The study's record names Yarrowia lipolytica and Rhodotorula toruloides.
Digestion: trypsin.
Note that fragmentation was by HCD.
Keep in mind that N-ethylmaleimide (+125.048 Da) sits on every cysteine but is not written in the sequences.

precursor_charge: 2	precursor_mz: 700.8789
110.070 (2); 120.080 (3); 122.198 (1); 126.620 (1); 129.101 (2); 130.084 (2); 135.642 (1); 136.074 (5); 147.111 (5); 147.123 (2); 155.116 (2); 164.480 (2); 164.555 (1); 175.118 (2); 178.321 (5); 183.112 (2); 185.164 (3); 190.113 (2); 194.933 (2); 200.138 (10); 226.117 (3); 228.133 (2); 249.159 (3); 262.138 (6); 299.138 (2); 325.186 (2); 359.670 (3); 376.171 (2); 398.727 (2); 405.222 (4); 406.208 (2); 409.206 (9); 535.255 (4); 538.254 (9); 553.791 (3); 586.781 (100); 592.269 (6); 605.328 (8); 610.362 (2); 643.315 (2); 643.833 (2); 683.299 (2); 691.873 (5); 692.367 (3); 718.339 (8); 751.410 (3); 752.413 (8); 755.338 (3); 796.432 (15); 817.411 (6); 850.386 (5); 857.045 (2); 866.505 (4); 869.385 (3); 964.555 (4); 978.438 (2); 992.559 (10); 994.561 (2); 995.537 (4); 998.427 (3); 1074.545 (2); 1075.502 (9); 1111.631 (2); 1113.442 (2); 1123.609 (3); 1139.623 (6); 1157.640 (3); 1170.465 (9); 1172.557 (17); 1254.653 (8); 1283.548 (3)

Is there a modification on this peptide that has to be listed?
No, none.

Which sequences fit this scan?
RSPVGLGEPVFDK
Certainty: 99%
Alternatives: none

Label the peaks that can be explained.
imm(F) 120.080 | y1-H2O 129.101 | y1-NH3 130.084 | y1 147.111 | int(GLG) 228.133 | y2 262.138 | b8++ 398.727 | y3 409.206 | y5 605.328 | b6 610.362 | parent-H2O++ 691.873 | parent-NH3++ 692.367 | b8 796.432 | a10 964.555 | b10 992.559 | a11 1111.631 | b11 1139.623 | y11 1157.640 | b12 1254.653

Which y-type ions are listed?
y1, y2, y3, y5 and y11.

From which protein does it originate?
Chorismate synthase (Rt10032_c05g2484, A0A511KDL1, Rhodotorula toruloides), residues 229 to 241; number of other genes with the same peptide: 3.